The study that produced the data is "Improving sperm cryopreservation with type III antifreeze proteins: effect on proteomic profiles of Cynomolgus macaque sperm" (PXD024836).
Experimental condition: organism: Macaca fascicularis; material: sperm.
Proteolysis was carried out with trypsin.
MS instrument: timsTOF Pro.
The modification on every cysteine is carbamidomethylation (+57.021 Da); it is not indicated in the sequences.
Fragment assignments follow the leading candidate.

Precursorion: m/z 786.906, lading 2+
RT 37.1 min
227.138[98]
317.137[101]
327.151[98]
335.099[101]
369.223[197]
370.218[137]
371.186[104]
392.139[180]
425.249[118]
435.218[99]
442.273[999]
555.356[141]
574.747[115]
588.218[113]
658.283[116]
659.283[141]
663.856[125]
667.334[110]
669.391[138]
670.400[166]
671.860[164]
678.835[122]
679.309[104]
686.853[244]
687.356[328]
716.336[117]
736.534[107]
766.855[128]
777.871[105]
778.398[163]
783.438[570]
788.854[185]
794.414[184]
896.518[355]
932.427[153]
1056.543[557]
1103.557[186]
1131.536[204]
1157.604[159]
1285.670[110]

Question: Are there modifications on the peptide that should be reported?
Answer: No, none.

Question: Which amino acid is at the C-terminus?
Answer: Arginine [R].

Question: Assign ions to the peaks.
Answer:
| m/z | ion |
|---|---|
| 442.273 | y4 |
| 783.438 | y7 |
| 1056.543 | y9 |
| 896.518 | y8 |
| 687.356 | y13++ iso1 |
| 686.853 | y13++ |
| 1131.536 | b11 |
| 778.398 | prec-NH3++ |
| 1157.604 | y10 |
| 659.283 | b7-H2O |
| 555.356 | y5 |
| 669.391 | y6 |
| 425.249 | y4-NH3 |
| 1285.670 | y12 |

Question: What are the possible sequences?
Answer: ISSGATCLNNIPGIR
Match confidence: 0.99
Other candidates: none

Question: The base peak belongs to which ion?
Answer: The ion y4 accounts for m/z 442.273: the last 4 residues (PGIR), charge 1+.

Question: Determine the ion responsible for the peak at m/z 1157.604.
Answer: For m/z 1157.604, the assignment is y10: the last 10 residues (TCLNNIPGIR), charge 1+.

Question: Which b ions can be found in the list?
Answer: b11.